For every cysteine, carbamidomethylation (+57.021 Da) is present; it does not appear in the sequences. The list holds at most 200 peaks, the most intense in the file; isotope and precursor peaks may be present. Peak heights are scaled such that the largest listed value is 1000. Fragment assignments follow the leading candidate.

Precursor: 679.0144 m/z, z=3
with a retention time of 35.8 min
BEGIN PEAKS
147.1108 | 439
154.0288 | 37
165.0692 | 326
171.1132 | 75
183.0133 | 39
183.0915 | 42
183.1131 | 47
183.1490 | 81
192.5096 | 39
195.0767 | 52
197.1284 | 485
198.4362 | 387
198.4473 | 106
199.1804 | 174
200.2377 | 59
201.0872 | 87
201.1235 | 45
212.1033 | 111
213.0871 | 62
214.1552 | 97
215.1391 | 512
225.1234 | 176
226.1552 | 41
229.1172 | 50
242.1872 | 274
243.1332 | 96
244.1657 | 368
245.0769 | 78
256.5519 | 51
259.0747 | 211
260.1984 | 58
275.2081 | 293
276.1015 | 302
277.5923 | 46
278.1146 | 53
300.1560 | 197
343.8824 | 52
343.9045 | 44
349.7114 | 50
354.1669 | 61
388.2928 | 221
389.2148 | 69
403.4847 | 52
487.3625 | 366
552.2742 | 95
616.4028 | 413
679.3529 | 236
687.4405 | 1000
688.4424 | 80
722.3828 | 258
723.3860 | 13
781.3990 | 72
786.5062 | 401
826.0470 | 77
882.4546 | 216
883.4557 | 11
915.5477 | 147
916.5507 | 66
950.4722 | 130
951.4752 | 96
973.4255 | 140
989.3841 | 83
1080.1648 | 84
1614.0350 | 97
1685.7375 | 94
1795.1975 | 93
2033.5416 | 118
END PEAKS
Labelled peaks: y1 +K (147.1108), y2 +K (275.2081), y3 +L (388.2928), y4 +V (487.3625), y5 +E (616.4028), y6 +A (687.4405), y7 +V (786.5062), y8 +E (915.5477), b2 +EL (243.1332), b2-H2O (225.1234), b3-H2O (354.1669), b8-H2O (973.4255), a2 (215.1391), VA internal (171.1132), AE internal (201.0872), EV-CO internal (201.1235), EV internal (229.1172), LK internal (242.1872), DE internal (245.0769), M(ox)Q internal (276.1015), EVA internal (300.1560), y6 isotope (688.4424), y8 isotope (916.5507)
Interpretation: ELEM(ox)QTKDEEVAEVLKK (99%)
Calculated monoisotopic mass: 2034.0191 Da; Mass error: +1.1 ppm; Intensity explained: 52%; Backbone bonds with an ion: 9 of 16; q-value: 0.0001; Observed mass: 2034.021 Da

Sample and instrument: Sample origin: Schistosoma mansoni. Conditions of this sample: material: esophageal fragment; time: adult, 45 days after mouse infection. The sample was digested using trypsin.